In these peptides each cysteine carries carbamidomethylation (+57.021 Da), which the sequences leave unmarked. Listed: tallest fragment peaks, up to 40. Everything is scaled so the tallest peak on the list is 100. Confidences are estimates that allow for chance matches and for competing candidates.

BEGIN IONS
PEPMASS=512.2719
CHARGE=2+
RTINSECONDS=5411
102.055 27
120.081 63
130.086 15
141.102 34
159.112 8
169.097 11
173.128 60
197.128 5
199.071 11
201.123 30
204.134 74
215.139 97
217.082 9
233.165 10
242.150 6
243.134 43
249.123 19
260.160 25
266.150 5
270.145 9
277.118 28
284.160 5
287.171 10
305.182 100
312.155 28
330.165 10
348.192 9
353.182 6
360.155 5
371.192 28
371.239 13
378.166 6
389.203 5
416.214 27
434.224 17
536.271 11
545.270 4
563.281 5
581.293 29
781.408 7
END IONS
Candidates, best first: no confident match

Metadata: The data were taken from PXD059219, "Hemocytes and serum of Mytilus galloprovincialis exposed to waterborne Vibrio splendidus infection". This one is from Mytilus galloprovincialis. Experimental condition: run type: fraction series; material: hemocytes; tmt mix: 5 control and 5 Vibrio splendidus infected pools; fraction: high pH fraction 1. The digesting enzyme was trypsin. Note that the instrument was LTQ Orbitrap Elite.